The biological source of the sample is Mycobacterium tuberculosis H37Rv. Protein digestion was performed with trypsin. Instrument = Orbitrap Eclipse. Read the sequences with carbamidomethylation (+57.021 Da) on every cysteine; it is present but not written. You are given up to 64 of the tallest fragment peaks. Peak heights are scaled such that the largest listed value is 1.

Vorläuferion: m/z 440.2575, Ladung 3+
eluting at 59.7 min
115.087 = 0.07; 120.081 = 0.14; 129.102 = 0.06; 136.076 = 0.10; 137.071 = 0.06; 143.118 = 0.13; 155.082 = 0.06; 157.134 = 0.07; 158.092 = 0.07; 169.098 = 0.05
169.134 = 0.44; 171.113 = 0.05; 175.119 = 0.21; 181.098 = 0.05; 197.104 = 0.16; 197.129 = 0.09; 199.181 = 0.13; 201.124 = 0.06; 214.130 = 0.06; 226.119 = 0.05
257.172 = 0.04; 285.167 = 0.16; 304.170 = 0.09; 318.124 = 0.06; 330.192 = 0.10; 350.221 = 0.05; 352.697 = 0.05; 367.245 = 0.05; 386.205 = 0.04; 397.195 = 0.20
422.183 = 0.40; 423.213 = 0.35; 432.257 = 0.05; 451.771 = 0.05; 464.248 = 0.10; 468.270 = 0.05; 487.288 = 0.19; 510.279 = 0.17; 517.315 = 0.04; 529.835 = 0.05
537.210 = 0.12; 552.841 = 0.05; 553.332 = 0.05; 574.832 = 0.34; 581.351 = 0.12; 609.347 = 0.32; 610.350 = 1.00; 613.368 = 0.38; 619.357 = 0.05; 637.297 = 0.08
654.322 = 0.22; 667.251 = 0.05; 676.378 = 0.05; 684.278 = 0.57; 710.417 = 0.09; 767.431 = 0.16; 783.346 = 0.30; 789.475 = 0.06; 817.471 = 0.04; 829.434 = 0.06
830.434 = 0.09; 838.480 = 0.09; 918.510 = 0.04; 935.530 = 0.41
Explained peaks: y5 = 613.368; y6 +P = 710.417; y8 +AG = 838.480; y9 +P = 935.530; y9^2 = 468.270; y11^2 +GR = 574.832; y12^2 +A = 610.350; b2 +VA = 171.113; b7 = 609.347; y3-NH3 = 386.205; y9-NH3 = 918.510; a2 = 143.118; a7 = 581.351; int. PAG = 226.119; int. AGR = 285.167; int. PIR = 367.245
Peptide: VAGRPAGPPIRLD, almost certain, 99%
Modifications: none
Chemical formula: C58H99N19O16
Monoisotopic mass: 1317.7517 Da
Intensity explained: 36%
Protein match: Ribonuclease E (rne, P71905)
Protein positions: 941-953
Species: Mycobacterium tuberculosis
Measured neutral mass: 1317.751 Da
Residues whose order the peaks leave open: G3-R4, A6-G7, P9-D13